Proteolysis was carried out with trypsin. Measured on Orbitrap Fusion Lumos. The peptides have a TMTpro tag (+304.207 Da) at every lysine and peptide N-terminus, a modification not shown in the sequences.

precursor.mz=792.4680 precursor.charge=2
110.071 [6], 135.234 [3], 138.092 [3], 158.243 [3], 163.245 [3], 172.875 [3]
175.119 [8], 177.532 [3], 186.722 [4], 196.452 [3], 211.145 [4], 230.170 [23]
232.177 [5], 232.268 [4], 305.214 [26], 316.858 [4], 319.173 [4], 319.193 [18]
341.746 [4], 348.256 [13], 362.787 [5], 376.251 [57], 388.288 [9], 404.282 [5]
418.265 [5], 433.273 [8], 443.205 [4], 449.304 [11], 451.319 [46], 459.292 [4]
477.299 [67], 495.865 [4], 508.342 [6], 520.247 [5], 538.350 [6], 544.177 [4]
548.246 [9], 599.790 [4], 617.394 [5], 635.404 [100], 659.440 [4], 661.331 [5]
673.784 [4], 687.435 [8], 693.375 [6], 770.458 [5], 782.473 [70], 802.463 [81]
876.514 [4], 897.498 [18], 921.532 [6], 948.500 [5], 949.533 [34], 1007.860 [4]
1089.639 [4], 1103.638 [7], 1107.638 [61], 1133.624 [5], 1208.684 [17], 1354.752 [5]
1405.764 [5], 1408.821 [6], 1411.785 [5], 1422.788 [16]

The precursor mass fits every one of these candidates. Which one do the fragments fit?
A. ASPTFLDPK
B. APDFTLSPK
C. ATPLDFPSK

Final answer: C, ATPLDFPSK. The matched b and y ions number 5 for A, 6 for B and 13 for C.

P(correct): 99%
Fragment matches: {"y3": 635.404, "b5": 802.463, "y4": 782.473, "b2": 477.299, "y7": 1107.638, "b1": 376.251, "y1": 451.319, "b6": 949.533, "intact tag": 305.214, "y5": 897.498, "y8": 1208.684, "a1": 348.256, "a2": 449.304, "b4": 687.435, "y2": 538.350, "a6": 921.532, "y3-H2O": 617.394, "b8": 1133.624, "b2-H2O": 459.292, "a4": 659.440, "int PL": 211.145}